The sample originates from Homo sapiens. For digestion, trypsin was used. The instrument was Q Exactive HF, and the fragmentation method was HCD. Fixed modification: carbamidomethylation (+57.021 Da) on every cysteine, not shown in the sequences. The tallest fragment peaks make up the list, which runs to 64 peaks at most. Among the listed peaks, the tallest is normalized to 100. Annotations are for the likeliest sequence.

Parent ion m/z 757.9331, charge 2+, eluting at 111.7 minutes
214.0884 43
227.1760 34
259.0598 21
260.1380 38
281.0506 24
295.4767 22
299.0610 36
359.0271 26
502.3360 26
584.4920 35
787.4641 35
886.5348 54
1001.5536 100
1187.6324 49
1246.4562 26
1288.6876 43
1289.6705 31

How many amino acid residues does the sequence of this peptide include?
A total of 12 residues.

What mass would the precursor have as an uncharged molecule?
M = (m/z − 1.00728) × 2 = 1513.852 Da.

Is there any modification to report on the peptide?
Yes, report acetylation on K7.

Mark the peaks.
m/z 502.34: y4
m/z 787.46: y6 +K[+42.0106]D
m/z 886.53: y7 +V
m/z 1001.55: y8 +D
m/z 1187.63: y9 +W
m/z 1288.69: y10 +T
m/z 227.18: b2 +LL

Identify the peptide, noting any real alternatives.
* LLTWDVK[+42.0106]DTLLR (prob. 0.99)

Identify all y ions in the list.
y4, y6, y7, y8, y9 and y10.

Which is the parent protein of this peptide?
Haloacid dehalogenase-like hydrolase domain-containing protein 3 (HDHD3, Q9BSH5), residues 9 to 20.

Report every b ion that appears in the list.
b2.